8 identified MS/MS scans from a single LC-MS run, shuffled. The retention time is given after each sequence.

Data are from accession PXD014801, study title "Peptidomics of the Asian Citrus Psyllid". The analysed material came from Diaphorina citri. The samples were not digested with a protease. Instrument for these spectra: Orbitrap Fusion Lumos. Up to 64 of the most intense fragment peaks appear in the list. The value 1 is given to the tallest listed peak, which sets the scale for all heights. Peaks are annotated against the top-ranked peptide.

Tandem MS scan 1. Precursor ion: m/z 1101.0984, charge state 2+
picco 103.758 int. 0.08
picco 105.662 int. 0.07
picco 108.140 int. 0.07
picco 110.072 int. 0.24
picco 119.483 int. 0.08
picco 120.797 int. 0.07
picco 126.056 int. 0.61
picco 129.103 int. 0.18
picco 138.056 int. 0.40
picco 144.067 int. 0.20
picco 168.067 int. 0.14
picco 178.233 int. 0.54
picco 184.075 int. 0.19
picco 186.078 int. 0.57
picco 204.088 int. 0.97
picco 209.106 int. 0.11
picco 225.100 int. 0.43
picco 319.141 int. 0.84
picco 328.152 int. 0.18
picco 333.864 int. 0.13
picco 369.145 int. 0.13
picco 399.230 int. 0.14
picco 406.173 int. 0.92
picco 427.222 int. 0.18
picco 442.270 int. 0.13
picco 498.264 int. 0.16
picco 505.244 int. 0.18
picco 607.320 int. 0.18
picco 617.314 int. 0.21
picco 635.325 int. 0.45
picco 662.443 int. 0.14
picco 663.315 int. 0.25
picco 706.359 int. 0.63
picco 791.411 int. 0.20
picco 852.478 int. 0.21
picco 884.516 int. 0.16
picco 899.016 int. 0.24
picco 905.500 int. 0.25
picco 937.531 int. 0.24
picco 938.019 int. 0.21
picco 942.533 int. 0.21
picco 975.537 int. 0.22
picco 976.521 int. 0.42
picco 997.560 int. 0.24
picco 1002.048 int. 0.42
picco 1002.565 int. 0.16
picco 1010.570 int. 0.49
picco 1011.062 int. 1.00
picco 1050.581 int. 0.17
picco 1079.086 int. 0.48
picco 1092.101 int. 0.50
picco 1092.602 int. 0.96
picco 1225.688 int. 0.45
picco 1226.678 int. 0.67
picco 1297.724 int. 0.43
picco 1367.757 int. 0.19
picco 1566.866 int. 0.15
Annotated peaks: y2 319.141, y3 406.173, y4 505.244, y6 663.315, y7 791.411, y9 975.537, y11 1225.688, y13 1367.757, y15 1566.866, y16^2 852.478, y18^2 937.531, y19^2 1002.048, y20^2 1050.581, b3 328.152, b4 427.222, b5 498.264, b6 635.325, b7 706.359, b9 905.500, b10 976.521, b12 1226.678, b13 1297.724, b20^2 1010.570, b6-H2O 617.314, a4 399.230, parent-H2O^2 1092.101, parent-NH3^2 1092.602, internal-AH 209.106, internal-SH 225.100, Imm-H 110.072
Assignment: TPEVAHAKAAHLALKSAVSHY (confident, 99%)
RT (min): 26.8

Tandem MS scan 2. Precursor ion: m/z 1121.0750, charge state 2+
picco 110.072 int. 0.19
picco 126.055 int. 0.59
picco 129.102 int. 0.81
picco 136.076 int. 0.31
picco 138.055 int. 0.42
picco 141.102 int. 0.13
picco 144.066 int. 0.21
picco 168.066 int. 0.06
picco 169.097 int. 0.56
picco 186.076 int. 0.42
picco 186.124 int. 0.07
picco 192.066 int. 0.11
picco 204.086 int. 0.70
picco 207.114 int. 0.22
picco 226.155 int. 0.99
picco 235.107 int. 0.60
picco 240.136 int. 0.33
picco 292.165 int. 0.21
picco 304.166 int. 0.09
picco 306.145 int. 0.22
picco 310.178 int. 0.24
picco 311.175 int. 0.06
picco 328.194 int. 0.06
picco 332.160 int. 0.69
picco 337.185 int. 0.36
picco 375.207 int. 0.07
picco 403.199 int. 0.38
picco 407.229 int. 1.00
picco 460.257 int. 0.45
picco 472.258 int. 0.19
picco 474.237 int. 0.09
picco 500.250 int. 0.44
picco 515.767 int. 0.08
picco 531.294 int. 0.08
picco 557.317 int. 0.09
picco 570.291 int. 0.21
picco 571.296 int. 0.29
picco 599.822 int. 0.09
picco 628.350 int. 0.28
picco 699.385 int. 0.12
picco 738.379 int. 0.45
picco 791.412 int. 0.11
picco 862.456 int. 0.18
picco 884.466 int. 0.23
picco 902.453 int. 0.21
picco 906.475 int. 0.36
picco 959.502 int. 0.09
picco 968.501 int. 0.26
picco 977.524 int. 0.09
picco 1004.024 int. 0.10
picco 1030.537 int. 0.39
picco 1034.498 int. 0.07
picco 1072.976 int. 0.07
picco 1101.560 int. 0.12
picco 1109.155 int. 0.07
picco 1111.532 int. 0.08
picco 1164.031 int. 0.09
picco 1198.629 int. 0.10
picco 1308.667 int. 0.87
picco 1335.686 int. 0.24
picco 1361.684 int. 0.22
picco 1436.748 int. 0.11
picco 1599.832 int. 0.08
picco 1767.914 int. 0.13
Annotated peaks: y2 310.178, y3 407.229, y4 570.291, y6 738.379, y8 906.475, y9 977.524, y12 1308.667, y13 1436.748, y14 1599.832, y16 1767.914, y16^2 884.466, y19^2 1004.024, b2 235.107, b3 332.160, b4 403.199, b5 474.237, b6 571.296, b10 1030.537, b10^2 515.767, b11 1101.560, b13 1335.686, y2-H2O 292.165, a2 207.114, a3 304.166, a4 375.207, internal-PA-CO 141.102, internal-PA 169.097, internal-KP 226.155, internal-PAA 240.136, internal-AYA 306.145, internal-PAAP 337.185, internal-PAYK 460.257, internal-PAYAP 500.250, internal-PAYKPA 628.350, Imm-Y 136.076
Assignment: AYPAAPAYKPAYAPAPAYPKY (confident, 99%)
RT (min): 32.5

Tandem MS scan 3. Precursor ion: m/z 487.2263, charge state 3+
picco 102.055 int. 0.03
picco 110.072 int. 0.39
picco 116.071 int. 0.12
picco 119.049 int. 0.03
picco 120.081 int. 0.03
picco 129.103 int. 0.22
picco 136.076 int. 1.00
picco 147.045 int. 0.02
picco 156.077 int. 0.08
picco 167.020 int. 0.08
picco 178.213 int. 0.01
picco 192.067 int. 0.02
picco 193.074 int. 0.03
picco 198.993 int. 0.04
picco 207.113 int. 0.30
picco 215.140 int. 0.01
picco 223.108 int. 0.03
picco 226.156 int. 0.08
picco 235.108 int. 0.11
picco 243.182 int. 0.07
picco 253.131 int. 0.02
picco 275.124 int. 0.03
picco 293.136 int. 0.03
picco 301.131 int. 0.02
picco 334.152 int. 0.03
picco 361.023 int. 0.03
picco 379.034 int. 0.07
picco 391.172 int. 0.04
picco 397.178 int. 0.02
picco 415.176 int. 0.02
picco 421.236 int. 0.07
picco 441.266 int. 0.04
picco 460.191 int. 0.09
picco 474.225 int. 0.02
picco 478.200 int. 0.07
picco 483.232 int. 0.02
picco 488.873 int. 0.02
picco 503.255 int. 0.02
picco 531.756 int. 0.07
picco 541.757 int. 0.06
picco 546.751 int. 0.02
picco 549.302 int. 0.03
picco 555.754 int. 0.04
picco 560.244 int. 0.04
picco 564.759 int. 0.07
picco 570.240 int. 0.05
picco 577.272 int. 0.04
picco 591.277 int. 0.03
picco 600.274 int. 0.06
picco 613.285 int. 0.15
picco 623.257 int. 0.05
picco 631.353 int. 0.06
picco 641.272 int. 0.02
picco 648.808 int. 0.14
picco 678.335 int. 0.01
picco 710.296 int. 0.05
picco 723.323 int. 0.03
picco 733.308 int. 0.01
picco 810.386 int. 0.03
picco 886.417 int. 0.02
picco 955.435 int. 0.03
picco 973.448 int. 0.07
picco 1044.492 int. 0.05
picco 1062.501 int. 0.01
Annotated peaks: y1 116.071, y2 253.131, y4 397.178, y5 560.244, y6 723.323, y10 1062.501, y10^2 531.756, y11^2 613.285, y12^2 648.808, b2 235.108, y10-H2O 1044.492, a2 207.113, internal-PK 226.156, Imm-H 110.072, Imm-Y 136.076
Assignment: YAYGGPKYYGSHP (confident, 99%)
RT (min): 24.5

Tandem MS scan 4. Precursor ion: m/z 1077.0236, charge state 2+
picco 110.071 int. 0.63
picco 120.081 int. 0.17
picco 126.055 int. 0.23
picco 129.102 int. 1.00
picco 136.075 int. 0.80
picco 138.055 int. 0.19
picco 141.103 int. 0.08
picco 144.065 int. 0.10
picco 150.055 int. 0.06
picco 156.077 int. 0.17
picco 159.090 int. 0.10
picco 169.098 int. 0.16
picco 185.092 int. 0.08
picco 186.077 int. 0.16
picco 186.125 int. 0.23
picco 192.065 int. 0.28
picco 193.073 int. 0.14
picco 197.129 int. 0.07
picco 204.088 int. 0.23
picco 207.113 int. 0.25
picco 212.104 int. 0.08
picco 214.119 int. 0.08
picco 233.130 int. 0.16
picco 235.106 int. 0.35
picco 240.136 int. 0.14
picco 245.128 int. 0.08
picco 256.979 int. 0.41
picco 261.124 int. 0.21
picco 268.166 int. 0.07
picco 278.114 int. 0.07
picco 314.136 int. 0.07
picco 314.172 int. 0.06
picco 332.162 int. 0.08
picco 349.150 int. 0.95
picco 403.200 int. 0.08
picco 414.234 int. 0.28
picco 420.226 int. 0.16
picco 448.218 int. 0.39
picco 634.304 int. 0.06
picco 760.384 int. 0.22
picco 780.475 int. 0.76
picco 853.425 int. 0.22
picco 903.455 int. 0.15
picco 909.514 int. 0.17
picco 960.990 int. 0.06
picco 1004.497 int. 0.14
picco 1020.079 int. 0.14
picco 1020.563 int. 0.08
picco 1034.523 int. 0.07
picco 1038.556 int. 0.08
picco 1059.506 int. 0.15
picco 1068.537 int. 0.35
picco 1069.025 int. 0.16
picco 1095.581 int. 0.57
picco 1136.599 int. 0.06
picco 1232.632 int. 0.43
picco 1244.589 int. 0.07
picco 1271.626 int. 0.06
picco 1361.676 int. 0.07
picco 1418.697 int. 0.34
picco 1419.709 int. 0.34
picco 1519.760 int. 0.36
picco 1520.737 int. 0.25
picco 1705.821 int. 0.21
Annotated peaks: y4 414.234, y7 780.475, y8 909.514, y9 1038.556, y10 1095.581, y11 1232.632, y12 1361.676, y13 1418.697, y14 1519.760, y14^2 760.384, y15 1705.821, y15^2 853.425, b2 235.106, b3 349.150, b4 448.218, b5 634.304, y9-H2O 1020.563, a2 207.113, a4 420.226, internal-NV-CO 186.125, internal-NV 214.119, internal-LPG 268.166, internal-YN 278.114, Imm-H 110.071, Imm-Y 136.075, Imm-W 159.090, y13+i 1419.709
Assignment: AYNVWTGEHGEEPRLPGLQ (confident, 99%)
RT (min): 38.6

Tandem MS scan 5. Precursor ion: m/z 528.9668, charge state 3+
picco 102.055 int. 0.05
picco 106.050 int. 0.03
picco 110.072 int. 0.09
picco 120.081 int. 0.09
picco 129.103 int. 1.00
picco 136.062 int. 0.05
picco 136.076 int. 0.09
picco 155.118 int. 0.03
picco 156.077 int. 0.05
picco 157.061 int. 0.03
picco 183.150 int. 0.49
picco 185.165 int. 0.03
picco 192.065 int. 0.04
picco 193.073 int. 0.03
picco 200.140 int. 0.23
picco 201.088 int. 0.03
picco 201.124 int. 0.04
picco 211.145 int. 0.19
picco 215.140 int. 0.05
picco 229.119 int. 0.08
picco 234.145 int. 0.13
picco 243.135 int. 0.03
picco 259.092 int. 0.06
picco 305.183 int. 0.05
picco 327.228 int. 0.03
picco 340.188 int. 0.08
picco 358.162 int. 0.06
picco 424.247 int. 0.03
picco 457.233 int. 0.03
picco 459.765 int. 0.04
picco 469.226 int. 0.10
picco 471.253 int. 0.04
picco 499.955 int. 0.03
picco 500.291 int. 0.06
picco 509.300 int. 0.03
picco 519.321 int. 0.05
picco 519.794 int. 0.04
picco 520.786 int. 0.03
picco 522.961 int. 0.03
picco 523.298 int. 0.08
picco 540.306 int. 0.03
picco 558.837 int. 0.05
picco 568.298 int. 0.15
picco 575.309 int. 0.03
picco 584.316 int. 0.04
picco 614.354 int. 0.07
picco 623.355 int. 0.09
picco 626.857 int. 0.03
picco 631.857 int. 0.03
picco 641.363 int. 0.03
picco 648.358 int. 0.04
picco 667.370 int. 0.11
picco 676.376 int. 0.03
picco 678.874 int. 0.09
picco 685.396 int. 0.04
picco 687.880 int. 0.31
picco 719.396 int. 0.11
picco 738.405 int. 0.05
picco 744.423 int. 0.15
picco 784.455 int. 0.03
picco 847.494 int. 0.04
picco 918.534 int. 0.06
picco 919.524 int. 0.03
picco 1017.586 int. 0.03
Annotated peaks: y1 106.050, y2 234.145, y3 305.183, y5 519.321, y6 648.358, y7 719.396, y8 847.494, y8^2 424.247, y9 918.534, y9^2 459.765, y10 1017.586, y10^2 509.300, y11^2 558.837, y12^2 623.355, y13^2 687.880, y14^2 744.423, b2 211.145, b3 340.188, b4 469.226, b5 568.298, b6 667.370, b7 738.405, b11^2 584.316, b13^2 676.376, y4-NH3^2 201.124, y10-H2O^2 500.291, y12-H2O^2 614.354, y13-H2O^2 678.874, b9-H2O 919.524, b11-H2O^2 575.309, b12-H2O^2 631.857, a2 183.150, a5 540.306, parent-H2O^3 522.961, parent-NH3^3 523.298, internal-AK 200.140, internal-AE 201.088, internal-TL 215.140, internal-EV 229.119, internal-IE 243.135, internal-EE 259.092, internal-EEV 358.162, internal-EEVV 457.233, Imm-E 102.055
Assignment: PIEEVVAKAETLAKS (confident, 99%)
RT (min): 37.7

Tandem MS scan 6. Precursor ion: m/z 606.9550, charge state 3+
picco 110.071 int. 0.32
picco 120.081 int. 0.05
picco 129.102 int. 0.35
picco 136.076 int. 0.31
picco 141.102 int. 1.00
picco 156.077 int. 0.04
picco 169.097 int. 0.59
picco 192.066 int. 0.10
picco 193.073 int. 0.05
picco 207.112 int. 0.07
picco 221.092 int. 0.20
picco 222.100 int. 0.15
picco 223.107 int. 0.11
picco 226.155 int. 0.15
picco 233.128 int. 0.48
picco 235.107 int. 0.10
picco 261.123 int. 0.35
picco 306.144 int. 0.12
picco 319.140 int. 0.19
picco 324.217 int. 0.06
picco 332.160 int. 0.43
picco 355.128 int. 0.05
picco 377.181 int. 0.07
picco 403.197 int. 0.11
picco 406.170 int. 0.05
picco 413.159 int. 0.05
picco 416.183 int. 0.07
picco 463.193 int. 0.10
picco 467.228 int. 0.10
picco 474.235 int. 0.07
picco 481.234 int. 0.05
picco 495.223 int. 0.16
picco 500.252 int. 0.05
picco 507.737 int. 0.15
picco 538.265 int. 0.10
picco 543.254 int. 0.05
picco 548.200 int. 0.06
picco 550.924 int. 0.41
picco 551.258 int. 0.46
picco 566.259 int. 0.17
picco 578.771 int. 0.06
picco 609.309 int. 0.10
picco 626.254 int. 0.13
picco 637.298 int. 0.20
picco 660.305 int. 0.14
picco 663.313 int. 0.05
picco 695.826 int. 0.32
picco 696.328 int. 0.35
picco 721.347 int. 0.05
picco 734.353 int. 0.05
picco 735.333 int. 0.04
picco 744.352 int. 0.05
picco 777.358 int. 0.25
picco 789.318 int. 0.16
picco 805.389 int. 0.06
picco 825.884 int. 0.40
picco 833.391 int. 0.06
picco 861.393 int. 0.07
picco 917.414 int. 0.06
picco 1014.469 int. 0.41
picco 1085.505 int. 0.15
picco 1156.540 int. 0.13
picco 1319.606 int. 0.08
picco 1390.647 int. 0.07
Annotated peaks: y2 319.140, y3 406.170, y4 463.193, y5 626.254, y6 789.318, y7 917.414, y8 1014.469, y8^2 507.737, y9 1085.505, y9^2 543.254, y10 1156.540, y10^2 578.771, y11 1319.606, y11^2 660.305, y12 1390.647, y12^2 695.826, y13^2 777.358, y14^2 825.884, y14^3 550.924, y15^2 861.393, b2 169.097, b5 500.252, b6 663.313, b7 734.353, b8 805.389, a2 141.102, internal-YA-CO 207.112, internal-YG 221.092, internal-PK 226.155, internal-PY-CO 233.128, internal-YA 235.107, internal-PY 261.123, internal-AYA 306.144, internal-APY 332.160, internal-AYAA 377.181, internal-APYA 403.197, internal-PYAY 495.223, internal-PYAYA 566.259, internal-PYAYAA 637.298, Imm-H 110.071, Imm-Y 136.076, y14^3+i 551.258, y12^2+i 696.328
Assignment: PAPYAYAAPKYYGSHY (confident, 99%)
RT (min): 29.8

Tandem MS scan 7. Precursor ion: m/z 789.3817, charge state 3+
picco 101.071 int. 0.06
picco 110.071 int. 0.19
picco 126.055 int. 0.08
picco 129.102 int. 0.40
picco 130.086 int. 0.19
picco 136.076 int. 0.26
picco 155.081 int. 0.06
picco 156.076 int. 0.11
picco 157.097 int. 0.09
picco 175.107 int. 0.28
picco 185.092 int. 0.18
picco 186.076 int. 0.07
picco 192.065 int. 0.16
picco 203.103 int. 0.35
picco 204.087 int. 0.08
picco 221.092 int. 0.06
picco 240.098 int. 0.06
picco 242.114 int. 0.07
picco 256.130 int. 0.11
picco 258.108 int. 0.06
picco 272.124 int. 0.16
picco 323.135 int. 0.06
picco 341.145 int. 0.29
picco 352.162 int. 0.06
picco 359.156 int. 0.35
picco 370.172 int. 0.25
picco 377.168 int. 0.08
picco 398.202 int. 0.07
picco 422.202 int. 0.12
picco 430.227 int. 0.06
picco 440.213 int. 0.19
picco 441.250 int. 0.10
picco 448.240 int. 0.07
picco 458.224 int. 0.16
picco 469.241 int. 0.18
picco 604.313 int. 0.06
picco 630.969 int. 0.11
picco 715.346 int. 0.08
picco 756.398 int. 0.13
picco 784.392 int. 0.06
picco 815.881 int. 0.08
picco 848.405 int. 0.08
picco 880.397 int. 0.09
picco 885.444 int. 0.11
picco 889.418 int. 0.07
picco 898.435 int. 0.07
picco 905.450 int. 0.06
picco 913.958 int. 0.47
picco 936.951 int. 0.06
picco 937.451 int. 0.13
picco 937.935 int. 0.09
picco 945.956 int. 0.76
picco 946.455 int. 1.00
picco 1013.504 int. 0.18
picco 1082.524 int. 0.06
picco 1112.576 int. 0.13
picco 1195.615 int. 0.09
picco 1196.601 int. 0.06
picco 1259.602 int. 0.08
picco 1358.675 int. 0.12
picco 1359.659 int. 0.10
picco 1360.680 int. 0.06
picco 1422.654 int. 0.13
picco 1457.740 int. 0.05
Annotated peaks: y3 398.202, y6 756.398, y7 885.444, y8 1013.504, y9 1112.576, y10 1259.602, y11 1422.654, y16^2 945.956, y19^2 1082.524, b2 203.103, b4 377.168, y10-CH4SO 1195.615, y11-CH4SO 1358.675, y12-CH4SO 1457.740, y16-CH4SO^2 913.958, y16-H2O^2 936.951, y16-NH3^2 937.451, b2-H2O 185.092, b3-H2O 272.124, b4-H2O 359.156, b5-H2O 458.224, a2 175.107, internal-PGS 242.114, internal-PGSQ 370.172, internal-PGSQV 469.241, Imm-Q 101.071, Imm-H 110.071, Imm-Y 136.076, y16^2+i 946.455
Assignment: TTSSVPGSQVYM[Oxidation]VQETRTHEI (confident, 99%)
RT (min): 30.1

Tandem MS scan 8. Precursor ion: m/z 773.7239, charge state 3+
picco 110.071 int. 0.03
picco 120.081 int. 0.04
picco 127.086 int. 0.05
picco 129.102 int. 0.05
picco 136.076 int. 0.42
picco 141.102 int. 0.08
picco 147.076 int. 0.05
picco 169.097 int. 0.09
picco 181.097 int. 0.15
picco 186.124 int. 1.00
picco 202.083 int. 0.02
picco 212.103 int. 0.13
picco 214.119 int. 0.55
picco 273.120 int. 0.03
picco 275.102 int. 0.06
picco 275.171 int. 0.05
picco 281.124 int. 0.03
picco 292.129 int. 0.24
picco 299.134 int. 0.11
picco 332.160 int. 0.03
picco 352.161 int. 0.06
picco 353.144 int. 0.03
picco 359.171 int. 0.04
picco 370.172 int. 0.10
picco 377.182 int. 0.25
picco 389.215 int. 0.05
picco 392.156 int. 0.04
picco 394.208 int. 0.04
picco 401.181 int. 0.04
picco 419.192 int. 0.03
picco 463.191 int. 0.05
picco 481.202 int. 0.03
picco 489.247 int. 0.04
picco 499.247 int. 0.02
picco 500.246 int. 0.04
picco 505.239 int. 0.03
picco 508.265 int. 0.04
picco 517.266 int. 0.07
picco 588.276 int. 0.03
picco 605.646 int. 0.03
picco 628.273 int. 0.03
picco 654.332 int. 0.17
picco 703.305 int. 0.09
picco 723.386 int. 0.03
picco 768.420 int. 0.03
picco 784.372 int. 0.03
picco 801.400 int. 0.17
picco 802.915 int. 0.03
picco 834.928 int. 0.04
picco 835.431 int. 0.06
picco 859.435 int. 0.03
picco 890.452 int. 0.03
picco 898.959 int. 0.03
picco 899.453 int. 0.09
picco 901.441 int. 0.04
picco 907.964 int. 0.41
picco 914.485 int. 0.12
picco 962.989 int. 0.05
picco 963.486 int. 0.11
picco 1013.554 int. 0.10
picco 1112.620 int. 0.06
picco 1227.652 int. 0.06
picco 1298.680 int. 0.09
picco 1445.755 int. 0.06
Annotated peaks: y1 147.076, y2 275.171, y3 389.215, y5 654.332, y6 801.400, y7 914.485, y8 1013.554, y9 1112.620, y10 1227.652, y11 1298.680, y12 1445.755, y12^2 723.386, y15^2 859.435, y16^2 907.964, b2 214.119, b3 377.182, b4 505.239, y4-NH3 500.246, y6-NH3 784.372, y16-H2O^2 898.959, y16-NH3^2 899.453, y17-H2O^2 962.989, y17-NH3^2 963.486, b3-H2O 359.171, a2 186.124, internal-NS 202.083, internal-PN 212.103, internal-NSA 273.120, internal-PNS-H2O 281.124, internal-YQ 292.129, internal-PNS 299.134, internal-PNSA 370.172, internal-HQNK 508.265, internal-PNSAFA 588.276, Imm-H 110.071, Imm-F 120.081, Imm-Y 136.076
Assignment: NVYQPNSAFADVVIFHQNKQ (confident, 99%)
RT (min): 41.2